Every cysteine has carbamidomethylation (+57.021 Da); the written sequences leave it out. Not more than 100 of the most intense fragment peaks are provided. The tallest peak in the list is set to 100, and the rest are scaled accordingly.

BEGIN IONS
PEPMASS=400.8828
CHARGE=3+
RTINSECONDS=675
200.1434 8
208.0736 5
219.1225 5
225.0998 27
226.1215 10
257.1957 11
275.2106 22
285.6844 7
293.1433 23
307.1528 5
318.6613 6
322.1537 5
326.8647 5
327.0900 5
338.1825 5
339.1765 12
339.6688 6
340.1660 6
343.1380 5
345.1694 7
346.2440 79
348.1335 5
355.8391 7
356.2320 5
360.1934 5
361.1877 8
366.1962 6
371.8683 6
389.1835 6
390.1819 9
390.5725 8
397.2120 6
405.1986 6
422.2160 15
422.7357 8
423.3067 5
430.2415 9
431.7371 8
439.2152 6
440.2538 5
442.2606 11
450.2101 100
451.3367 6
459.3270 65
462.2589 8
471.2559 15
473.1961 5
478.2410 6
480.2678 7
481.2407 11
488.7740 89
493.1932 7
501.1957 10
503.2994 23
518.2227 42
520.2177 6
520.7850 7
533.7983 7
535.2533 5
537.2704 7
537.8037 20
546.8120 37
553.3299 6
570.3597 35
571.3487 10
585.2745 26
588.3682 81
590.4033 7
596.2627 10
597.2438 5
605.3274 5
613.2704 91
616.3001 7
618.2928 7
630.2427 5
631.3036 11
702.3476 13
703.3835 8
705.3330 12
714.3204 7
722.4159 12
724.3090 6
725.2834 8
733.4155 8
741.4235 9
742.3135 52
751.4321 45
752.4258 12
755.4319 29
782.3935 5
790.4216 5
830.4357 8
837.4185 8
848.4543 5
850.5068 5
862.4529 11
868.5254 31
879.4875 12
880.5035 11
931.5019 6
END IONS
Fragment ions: {"225.0998": "b2", "257.1957": "y2-18", "275.2106": "y2", "285.6844": "y5-18^2", "322.1537": "b3", "346.2440": "y3", "389.1835": "PQY internal", "422.2160": "a4", "431.7371": "y7-17^2", "440.2538": "y7^2", "450.2101": "b4", "459.3270": "y4", "480.2678": "y8-17^2", "488.7740": "y8^2", "518.2227": "PQYE internal", "570.3597": "y5-18", "571.3487": "y5-17", "585.2745": "a5", "588.3682": "y5", "613.2704": "b5", "631.3036": "PQYEI internal", "702.3476": "PQYEIA internal", "714.3204": "a6", "724.3090": "b6-18", "725.2834": "b6-17", "733.4155": "y6-18", "742.3135": "b6", "751.4321": "y6", "862.4529": "y7-17", "879.4875": "y7"}
Sequences that fit:
- SHPQYEIAKK - secure
Modified residues: none; Chemical formula: C54H85N15O16; Monoisotopic mass: 1199.6299 Da; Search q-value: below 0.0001; Protein match: O-succinylhomoserine sulfhydrylase (metZ, A0AAC9D0M1); Neutral mass: 1199.627 Da; Order not shown by the fragments: S1-H2

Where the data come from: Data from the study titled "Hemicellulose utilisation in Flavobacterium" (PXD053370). Sample origin: Flavobacterium sp. F52. Sample conditions: strain: DSM2064 (UW101); material: whole cells; medium: minimal A medium with glucose. The digesting enzyme was trypsin. These spectra were measured on Orbitrap Fusion.